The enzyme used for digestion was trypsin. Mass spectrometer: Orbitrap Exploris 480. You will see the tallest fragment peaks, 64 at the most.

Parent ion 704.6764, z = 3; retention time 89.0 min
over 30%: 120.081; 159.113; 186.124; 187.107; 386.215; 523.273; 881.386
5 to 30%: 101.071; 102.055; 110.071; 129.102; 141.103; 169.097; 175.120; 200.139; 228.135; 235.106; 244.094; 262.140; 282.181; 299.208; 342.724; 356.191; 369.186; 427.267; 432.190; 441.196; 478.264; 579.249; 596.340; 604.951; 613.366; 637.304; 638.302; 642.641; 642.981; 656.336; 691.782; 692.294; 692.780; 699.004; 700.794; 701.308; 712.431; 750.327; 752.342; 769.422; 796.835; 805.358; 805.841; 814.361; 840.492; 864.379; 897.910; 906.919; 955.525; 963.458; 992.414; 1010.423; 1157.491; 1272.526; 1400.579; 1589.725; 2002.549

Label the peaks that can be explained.
386.215 is y3, 159.113 is a2, 523.273 is y4, 187.107 is b2, 881.386 is y7, 120.081 is F immonium, 1010.423 is y8, 282.181 is b3-H2O, 613.366 is b5, 752.342 is y6, 169.097 is b2-H2O, 955.525 is b8, 110.071 is H immonium, 805.841 is y13-NH3++, 699.004 is prec-NH3+++, 814.361 is y13++, 906.919 is y14++, 262.140 is y4++, 1272.526 is y10, 712.431 is b6, 963.458 is y15++, 700.794 is y11++, 1157.491 is y9, 1400.579 is y11, 750.327 is y12++, 101.071 is Q immonium, 638.302 is y5, 805.358 is y13-H2O++, 579.249 is y9++, 642.981 is y15+++ M+1, 840.492 is b7, 175.120 is y1, 244.094 is int QD, 992.414 is y8-H2O, 299.208 is int LK[Carbamidomethyl], 102.055 is E immonium, 432.190 is y7-H2O++, 478.264 is b8++, 642.641 is y15+++, 427.267 is int LK[Carbamidomethyl]Q, 596.340 is b5-NH3, 441.196 is y7++, 228.135 is int QV, 897.910 is y14-H2O++, 200.139 is int QV-CO, 1589.725 is b13, 356.191 is int QVQ, 691.782 is y11-H2O++, 369.186 is y3-NH3

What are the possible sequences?
SVLK[Carbamidomethyl]QVQDFEENDHPNR - fairly confident, 90%